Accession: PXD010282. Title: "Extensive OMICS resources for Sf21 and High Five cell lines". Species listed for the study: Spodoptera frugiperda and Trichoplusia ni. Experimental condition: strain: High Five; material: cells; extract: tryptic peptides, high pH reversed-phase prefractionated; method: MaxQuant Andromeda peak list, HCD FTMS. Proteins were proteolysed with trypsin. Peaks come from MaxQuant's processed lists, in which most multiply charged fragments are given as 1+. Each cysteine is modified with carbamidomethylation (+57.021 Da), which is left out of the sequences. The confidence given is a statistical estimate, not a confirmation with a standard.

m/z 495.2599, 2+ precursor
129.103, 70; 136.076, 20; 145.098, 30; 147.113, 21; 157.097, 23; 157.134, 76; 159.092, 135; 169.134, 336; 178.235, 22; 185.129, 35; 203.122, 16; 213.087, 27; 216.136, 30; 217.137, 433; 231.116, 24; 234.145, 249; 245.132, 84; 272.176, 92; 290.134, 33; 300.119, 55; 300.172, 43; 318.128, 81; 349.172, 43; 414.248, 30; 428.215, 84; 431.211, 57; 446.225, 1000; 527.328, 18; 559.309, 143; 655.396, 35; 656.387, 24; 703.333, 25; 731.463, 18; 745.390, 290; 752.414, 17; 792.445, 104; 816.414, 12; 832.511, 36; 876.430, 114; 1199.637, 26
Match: IMWIPDSK
Assignment confidence: 0.99
Chemical formula: C46H72N10O12S | Calculated mass: 988.5052 Da | Precursor mass error: +0.1 ppm | Share of listed intensity explained: 77% | Bonds covered: 7 of 7 | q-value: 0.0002
Fragment matches: y(4) (446.225), a(2) (217.137), y(6) (745.390), y(2) (234.145), y(5) (559.309), immonium W (159.092), y(7) (876.430), internal WI-CO (272.176), b(2) (245.132), y(4)-H2O (428.215), internal MW (318.128), y(1)-H2O (129.103), b(3) (431.211), internal PDS (300.119), internal WI (300.172), y(3) (349.172), internal MW-CO (290.134), y(2)-H2O (216.136), internal PD (213.087), y(1) (147.113)